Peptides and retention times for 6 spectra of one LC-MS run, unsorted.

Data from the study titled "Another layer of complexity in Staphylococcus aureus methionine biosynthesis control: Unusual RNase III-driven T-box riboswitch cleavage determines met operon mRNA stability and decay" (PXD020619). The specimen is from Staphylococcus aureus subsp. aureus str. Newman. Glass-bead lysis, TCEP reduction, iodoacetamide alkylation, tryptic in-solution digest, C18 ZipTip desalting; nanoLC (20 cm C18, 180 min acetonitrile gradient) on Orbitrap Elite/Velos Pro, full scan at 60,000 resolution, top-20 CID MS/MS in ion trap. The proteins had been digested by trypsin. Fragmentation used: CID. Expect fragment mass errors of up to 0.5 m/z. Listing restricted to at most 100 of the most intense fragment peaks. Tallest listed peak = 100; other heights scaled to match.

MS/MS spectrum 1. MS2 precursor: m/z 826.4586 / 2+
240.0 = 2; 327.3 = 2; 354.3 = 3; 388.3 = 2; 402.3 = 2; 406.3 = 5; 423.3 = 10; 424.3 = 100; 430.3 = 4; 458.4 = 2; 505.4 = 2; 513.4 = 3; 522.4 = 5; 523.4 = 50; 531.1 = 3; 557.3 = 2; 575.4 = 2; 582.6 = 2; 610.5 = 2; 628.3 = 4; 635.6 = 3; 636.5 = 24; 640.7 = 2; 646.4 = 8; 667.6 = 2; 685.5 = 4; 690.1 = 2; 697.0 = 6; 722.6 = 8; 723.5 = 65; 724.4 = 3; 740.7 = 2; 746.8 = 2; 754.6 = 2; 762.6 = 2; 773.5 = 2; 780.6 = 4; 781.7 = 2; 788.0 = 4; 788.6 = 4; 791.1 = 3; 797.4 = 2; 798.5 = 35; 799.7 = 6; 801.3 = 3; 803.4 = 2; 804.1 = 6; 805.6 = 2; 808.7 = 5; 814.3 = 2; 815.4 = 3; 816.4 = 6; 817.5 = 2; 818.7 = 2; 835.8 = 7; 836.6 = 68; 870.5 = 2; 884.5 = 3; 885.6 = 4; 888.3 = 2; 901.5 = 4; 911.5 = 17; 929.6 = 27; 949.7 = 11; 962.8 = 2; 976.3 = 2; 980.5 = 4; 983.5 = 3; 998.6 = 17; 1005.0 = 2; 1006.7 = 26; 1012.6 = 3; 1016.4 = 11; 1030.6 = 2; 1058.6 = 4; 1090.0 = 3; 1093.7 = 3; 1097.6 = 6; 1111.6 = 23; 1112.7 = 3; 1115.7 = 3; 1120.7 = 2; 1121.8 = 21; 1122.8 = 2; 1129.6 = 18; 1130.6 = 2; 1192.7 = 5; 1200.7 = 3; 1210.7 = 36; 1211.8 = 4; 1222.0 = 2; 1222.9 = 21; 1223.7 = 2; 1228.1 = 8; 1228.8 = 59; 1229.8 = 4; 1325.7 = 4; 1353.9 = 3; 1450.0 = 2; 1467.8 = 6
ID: AGLGMTDGILSLVPAAR[Label:13C(6)15N(4)] - 99%
Assignments:
y3 +AAR[Label:13C(6)15N(4)]	327.3
y4 +P	424.3
y5 +V	523.4
y6 +L	636.5
y7 +S	723.5
y8 +L	836.6
y9 +I	949.7
y10 +G	1006.7
y11 +D	1121.8
y12 +T	1222.9
y13 +M	1353.9
y16++ +GLG	791.1
b5	430.3
b7 +TD	646.4
b9 +GI	816.4
b10 +L	929.6
b11 +S	1016.4
b12 +L	1129.6
b13 +V	1228.8
b14 +P	1325.7
b16 +AA	1467.8
y4-H2O	406.3
y5-H2O	505.4
b6-H2O	513.4
b7-H2O	628.3
b8-H2O	685.5
b9-H2O	798.5
b10-H2O	911.5
b11-H2O	998.6
b12-H2O	1111.6
b13-H2O	1210.7
a5	402.3
a10	901.5
a13	1200.7
y7 M+1	724.4
b9-H2O M+1	799.7
b12-H2O M+1	1112.7
y11 M+1	1122.8
b12 M+1	1130.6
b13-H2O M+1	1211.8
y12 M+1	1223.7
b13 M+1	1229.8
Recorded at 132.6 min

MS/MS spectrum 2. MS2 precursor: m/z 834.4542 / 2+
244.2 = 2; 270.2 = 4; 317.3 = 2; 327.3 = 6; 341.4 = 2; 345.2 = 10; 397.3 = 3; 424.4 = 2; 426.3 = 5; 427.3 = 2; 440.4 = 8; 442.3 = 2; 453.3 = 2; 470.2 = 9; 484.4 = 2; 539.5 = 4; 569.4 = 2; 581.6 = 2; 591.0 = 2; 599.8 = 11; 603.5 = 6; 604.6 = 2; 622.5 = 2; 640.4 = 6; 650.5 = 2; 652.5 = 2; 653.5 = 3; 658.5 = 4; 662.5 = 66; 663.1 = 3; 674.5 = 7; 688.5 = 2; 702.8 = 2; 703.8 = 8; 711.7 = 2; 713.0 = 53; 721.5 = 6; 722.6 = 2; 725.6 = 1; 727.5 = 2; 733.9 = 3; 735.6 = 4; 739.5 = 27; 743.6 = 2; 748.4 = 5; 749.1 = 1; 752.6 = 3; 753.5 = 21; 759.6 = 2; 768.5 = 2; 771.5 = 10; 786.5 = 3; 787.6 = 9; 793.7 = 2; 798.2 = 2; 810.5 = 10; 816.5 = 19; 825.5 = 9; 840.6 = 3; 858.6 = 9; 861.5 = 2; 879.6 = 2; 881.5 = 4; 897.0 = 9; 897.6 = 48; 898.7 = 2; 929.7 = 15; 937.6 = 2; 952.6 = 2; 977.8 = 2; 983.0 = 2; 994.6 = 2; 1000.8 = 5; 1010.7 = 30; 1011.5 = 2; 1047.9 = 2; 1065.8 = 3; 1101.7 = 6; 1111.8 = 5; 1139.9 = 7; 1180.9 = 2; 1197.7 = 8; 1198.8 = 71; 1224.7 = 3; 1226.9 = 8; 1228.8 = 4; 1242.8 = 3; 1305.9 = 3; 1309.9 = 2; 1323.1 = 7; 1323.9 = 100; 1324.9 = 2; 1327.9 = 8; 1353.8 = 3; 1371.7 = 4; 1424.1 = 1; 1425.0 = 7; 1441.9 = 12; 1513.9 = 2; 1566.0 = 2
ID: TAATPSEIGSTLIEAAK[Label:13C(6)15N(2)] - 99%
Assignments:
y4	426.3
y5 +I	539.5
y6 +L	652.5
y8 +ST	840.6
y9 +G	897.6
y10 +I	1010.7
y11 +E	1139.9
y12 +S	1226.9
y13 +P	1323.9
y13++	662.5
y14++ +T	713.0
b3 +TAA	244.2
b4 +T	345.2
b5 +P	442.3
b7 +SE	658.5
b8 +I	771.5
b13	1242.8
y7-H2O	735.6
y9-H2O	879.6
y13-H2O	1305.9
y15-H2O++	739.5
b4-H2O	327.3
b7-H2O	640.4
b9-H2O	810.5
b13-H2O	1224.7
b14-H2O	1353.8
a4	317.3
a8	743.6
a12	1101.7
b8-H2O or y7	753.5
precursor-H2O++	825.5
y4 M+1	427.3
y9 M+1	898.7
y10 M+1	1011.5
y13 M+1	1324.9
Recorded at 96.0 min

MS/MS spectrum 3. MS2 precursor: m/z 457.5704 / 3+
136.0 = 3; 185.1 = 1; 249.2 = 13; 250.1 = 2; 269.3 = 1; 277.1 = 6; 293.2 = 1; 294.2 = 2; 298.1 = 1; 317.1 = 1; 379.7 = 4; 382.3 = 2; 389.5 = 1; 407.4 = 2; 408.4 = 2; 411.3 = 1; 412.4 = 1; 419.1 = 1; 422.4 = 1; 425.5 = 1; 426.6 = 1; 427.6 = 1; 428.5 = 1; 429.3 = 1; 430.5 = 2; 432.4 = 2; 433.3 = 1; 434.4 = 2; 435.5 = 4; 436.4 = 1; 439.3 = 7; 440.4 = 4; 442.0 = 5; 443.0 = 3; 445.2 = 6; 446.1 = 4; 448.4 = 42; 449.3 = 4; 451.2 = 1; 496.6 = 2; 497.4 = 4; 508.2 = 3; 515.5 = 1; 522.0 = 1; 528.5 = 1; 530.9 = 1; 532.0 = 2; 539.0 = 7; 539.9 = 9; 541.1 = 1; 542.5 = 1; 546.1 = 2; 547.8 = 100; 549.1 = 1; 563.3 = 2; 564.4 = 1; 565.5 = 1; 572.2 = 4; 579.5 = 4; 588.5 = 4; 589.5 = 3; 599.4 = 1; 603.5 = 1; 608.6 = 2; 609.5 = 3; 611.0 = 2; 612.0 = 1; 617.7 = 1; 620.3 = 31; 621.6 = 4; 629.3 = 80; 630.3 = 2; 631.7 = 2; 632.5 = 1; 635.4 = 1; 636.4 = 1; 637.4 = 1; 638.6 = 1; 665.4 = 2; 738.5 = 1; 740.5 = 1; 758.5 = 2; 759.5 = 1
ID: IYTNMDK[Label:13C(6)15N(2)]DVQK[Label:13C(6)15N(2)] - 95%
Assignments:
y3 +VQK[Label:13C(6)15N(2)]	382.3
y9++	547.8
y10++ +Y	629.3
b2 +IY	277.1
y10-H2O++	620.3
a2 or y4++	249.2
immonium Y	136.0
Recorded at 35.3 min

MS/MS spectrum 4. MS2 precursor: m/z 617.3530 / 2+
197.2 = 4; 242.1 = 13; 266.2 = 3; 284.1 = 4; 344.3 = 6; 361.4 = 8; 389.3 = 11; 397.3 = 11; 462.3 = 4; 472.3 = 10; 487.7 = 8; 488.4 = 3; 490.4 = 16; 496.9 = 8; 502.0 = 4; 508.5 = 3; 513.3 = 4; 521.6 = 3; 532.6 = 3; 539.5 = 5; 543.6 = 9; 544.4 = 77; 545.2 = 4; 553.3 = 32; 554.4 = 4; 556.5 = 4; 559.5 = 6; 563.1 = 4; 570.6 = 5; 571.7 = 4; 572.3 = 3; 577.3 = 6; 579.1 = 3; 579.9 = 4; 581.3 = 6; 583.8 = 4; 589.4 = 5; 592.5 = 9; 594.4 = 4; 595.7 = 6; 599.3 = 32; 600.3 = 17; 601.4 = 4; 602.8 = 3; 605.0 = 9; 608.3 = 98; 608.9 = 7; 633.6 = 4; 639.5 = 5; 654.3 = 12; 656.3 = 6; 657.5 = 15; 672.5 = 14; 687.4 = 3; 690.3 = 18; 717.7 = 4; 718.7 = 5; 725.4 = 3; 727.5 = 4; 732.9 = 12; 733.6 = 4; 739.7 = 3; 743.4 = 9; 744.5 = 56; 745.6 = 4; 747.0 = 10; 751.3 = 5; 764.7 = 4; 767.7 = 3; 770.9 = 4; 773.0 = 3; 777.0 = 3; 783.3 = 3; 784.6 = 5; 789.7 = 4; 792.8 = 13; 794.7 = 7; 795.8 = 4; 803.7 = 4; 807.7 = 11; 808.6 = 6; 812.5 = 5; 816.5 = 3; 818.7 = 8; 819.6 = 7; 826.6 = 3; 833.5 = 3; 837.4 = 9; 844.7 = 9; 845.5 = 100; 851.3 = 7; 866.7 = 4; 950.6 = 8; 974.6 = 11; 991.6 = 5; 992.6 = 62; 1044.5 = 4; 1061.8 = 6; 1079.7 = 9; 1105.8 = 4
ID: GALFTSLFLEK[Label:13C(6)15N(2)] - 99%
Assignments:
y3 +LEK[Label:13C(6)15N(2)]	397.3
y4 +F	544.4
y5 +L	657.5
y6 +S	744.5
y7 +T	845.5
y8 +F	992.6
y8++	496.9
y9 +L	1105.8
y9++	553.3
b3 +GAL	242.1
b4 +F	389.3
b5 +T	490.4
b6 +S	577.3
b7 +L	690.3
b8 +F	837.4
b9 +L	950.6
b10 +E	1079.7
y2-H2O	266.2
y5-H2O	639.5
y8-H2O	974.6
b5-H2O	472.3
b7-H2O	672.5
a4	361.4
a5	462.3
precursor-H2O++	608.3
y4 M+1	545.2
y6 M+1	745.6
Recorded at 121.8 min

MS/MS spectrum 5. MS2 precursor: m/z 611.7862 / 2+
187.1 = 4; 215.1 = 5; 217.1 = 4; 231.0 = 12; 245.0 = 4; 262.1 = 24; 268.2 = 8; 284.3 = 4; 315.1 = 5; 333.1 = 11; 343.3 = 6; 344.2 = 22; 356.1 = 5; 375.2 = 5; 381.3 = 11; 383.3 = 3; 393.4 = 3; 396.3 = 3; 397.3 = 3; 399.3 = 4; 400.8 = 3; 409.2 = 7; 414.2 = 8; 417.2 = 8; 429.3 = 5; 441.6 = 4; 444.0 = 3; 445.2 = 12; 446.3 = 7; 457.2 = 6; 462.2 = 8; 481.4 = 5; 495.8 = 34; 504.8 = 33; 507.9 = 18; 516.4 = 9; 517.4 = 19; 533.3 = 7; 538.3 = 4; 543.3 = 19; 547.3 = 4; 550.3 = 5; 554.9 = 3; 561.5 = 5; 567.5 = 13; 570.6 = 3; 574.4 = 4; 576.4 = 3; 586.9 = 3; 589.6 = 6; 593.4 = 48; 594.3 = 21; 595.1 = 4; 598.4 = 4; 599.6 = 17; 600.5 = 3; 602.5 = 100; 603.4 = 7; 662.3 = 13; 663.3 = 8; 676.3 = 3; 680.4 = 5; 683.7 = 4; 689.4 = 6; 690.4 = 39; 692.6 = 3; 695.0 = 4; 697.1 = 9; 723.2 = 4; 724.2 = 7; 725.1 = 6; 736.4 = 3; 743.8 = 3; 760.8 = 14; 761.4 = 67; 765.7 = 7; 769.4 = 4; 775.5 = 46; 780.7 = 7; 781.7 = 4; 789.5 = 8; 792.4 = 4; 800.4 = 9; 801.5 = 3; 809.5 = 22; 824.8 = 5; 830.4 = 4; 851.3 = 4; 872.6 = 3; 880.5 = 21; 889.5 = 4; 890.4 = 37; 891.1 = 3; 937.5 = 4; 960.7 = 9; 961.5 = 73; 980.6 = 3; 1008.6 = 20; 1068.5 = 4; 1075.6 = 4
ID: FNAEAFEQMK[Label:13C(6)15N(2)] - 99%
Assignments:
y3 +QMK[Label:13C(6)15N(2)]	414.2
y4 +E	543.3
y5 +F	690.4
y6 +A	761.4
y6++	381.3
y7 +E	890.4
y8 +A	961.5
y9 +N	1075.6
b2 +FN	262.1
b3 +A	333.1
b4 +E	462.2
b5 +A	533.3
b6 +F	680.4
b7 +E	809.5
b8 +Q	937.5
b9 +M	1068.5
y2-H2O	268.2
y3-H2O	396.3
b3-H2O	315.1
b4-NH3	445.2
b5-NH3	516.4
b6-H2O	662.3
b7-NH3	792.4
precursor-H2O++	602.5
Recorded at 75.9 min

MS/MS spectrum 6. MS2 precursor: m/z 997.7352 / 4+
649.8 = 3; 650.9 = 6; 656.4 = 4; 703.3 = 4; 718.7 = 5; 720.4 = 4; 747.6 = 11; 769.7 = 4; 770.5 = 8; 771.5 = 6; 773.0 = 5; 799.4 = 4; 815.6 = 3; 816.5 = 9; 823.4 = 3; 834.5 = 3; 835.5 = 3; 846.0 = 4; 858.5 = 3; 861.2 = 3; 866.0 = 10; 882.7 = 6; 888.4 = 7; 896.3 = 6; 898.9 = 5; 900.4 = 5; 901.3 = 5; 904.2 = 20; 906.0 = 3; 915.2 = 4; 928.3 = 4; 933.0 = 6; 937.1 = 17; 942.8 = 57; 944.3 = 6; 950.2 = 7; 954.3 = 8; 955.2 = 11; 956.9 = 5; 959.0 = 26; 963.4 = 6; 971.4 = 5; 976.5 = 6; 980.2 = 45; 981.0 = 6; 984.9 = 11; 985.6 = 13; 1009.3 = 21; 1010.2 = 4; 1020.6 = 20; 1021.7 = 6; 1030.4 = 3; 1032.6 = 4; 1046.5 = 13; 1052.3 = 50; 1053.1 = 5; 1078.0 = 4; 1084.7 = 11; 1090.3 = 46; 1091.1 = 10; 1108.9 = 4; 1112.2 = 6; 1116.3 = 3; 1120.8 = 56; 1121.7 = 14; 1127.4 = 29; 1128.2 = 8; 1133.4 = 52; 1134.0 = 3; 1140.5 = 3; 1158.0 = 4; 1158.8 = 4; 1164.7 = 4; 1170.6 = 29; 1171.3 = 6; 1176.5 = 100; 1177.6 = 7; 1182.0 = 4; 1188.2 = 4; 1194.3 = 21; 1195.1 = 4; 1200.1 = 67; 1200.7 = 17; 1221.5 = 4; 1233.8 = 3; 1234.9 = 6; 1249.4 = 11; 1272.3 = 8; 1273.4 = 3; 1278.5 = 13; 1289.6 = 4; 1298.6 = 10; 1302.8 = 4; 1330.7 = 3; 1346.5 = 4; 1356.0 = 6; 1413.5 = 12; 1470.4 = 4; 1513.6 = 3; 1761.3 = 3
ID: GVSFAEENESLDDQNISIAGHTFIDR[Label:13C(6)15N(4)]PNYQFTNLK[Label:13C(6)15N(2)] - 99%
Assignments:
y17++	1020.6
y19++ +SI	1120.8
y19+++	747.6
y22+++ +QNI	866.0
y23+++ +D	904.2
y24++ +D	1413.5
y24+++	942.8
y25+++ +L	980.2
y26+++ +S	1009.3
y27+++ +E	1052.3
y28+++ +N	1090.3
y29+++ +E	1133.4
y30+++ +E	1176.5
y31+++ +A	1200.1
b7	720.4
b8 +N	834.5
b9 +E	963.4
b12 +SLD	1278.5
b8-H2O	816.5
y10 or y22++	1298.6
Recorded at 113.5 min